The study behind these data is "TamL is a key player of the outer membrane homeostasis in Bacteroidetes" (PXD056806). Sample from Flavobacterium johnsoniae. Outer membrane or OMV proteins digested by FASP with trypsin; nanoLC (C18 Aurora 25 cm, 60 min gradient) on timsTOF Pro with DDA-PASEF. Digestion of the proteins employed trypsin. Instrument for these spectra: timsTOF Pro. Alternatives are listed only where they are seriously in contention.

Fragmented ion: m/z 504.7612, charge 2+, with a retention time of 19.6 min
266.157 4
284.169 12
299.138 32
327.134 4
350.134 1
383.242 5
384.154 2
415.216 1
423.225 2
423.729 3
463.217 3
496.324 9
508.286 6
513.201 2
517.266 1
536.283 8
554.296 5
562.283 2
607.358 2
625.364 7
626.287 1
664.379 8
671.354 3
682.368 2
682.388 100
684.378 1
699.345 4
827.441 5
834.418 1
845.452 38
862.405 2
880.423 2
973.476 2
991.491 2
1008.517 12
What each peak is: 284.17 (y2 +HK), 383.24 (y3 +V), 496.32 (y4 +L), 625.36 (y5 +E), 682.39 (y6 +G), 845.45 (y7 +Y), 423.23 (y7(2+)), 327.13 (b2 +YY), 384.15 (b3 +G), 513.20 (b4 +E), 626.29 (b5 +L), 862.41 (b7 +VH), 607.36 (y5-H2O), 664.38 (y6-H2O), 827.44 (y7-H2O), 299.14 (a2), 834.42 (a7), 1008.52 (precursor), 350.13 (internal YGE), 463.22 (internal YGEL)
Proposed sequence: YYGELVHK
Confidence: near certain, 99%
Next best: none
Modifications: none | Chemical formula: C48H69N11O13 | Calculated monoisotopic mass: 1007.5076 Da | Precursor error: +0.2 ppm | Share of listed intensity explained: 84% | Bond coverage: 7 of 7 | Order not fixed by the main ion series: none